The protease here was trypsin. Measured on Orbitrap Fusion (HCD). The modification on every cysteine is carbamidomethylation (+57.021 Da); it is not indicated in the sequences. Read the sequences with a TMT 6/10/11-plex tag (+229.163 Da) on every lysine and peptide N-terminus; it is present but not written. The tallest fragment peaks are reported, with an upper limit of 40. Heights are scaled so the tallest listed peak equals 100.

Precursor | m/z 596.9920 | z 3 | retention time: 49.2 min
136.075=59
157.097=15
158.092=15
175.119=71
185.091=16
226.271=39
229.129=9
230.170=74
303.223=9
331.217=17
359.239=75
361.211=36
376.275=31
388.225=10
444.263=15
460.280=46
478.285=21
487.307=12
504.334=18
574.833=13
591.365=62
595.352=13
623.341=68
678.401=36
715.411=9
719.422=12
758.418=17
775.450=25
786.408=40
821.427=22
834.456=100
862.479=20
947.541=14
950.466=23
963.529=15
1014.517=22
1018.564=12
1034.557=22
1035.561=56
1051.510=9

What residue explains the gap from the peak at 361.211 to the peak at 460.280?
The observed gap, 99.069, agrees with the residue mass of valine (V), 99.068.

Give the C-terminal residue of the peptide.
K, that is, lysine.

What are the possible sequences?
MVYYLDPSSQK
Match probability: 99%

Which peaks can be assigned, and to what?
- 376.275: y1
- 504.334: y2
- 591.365: y3
- 678.401: y4
- 775.450: y5
- 388.225: y5++
- 361.211: b1
- 460.280: b2
- 623.341: b3
- 786.408: b4
- 1014.517: b6
- 487.307: y2-NH3
- 758.418: y5-NH3
- 595.352: a3
- 157.097: internal PS-CO
- 185.091: internal PS
- 136.075: immonium Y
- 230.170: intact tag

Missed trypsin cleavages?
None.

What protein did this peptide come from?
N-alpha-acetyltransferase 15, NatA auxiliary subunit (NAA15, Q9BXJ9), residues 771 to 781.